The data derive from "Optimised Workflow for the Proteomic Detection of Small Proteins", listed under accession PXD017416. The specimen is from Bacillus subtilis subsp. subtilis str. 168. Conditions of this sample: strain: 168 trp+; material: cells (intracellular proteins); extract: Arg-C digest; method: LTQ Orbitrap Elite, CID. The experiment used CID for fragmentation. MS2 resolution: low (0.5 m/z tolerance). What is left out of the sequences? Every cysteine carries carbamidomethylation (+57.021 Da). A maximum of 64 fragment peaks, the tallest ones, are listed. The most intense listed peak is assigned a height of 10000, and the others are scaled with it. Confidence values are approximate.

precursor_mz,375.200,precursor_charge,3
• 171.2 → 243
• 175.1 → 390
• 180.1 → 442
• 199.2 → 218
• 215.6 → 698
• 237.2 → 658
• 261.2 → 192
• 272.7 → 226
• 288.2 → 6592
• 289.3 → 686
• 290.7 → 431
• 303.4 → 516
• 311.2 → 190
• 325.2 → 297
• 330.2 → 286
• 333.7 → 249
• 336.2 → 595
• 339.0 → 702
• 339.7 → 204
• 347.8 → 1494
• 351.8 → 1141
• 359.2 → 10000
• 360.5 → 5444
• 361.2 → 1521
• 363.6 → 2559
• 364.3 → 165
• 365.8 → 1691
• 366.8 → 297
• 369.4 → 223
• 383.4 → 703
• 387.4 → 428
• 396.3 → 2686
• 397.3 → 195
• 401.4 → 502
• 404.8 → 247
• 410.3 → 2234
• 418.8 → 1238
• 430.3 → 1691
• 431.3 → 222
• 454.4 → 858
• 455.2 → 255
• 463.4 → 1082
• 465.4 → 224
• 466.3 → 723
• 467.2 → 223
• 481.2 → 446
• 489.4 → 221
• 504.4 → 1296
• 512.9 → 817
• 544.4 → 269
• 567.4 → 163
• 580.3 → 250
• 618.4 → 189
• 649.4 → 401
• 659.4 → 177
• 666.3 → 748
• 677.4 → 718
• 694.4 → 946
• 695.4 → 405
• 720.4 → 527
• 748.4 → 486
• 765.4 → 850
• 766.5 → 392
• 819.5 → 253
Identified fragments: [(175.1, "y1 +R"), (288.2, "y2 +I"), (359.2, "y3 +A"), (430.3, "y4 +A"), (544.4, "y5 +N"), (272.7, "y5(2+)"), (659.4, "y6 +D"), (330.2, "y6(2+)"), (463.4, "y8(2+) +HE"), (512.9, "y9(2+) +V"), (199.2, "b2 +VV"), (336.2, "b3 +H"), (465.4, "b4 +E"), (580.3, "b5 +D"), (290.7, "b5(2+)"), (694.4, "b6 +N"), (347.8, "b6(2+)"), (765.4, "b7 +A"), (383.4, "b7(2+)"), (418.8, "b8(2+) +A"), (454.4, "y8-18(2+)"), (171.2, "a2"), (431.3, "y4 iso1"), (695.4, "b6 iso1"), (766.5, "b7 iso1")]
Likeliest peptide: VVHEDNAAIR
Confidence: 0.99
PTMs: none
Matched intensity: 50%
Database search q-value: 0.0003
Source protein: Large ribosomal subunit protein uL30 (rpmD, P19947)
Residues: 35-44
Neutral mass: 1122.578 Da
Cleavage: one end was not made by the enzyme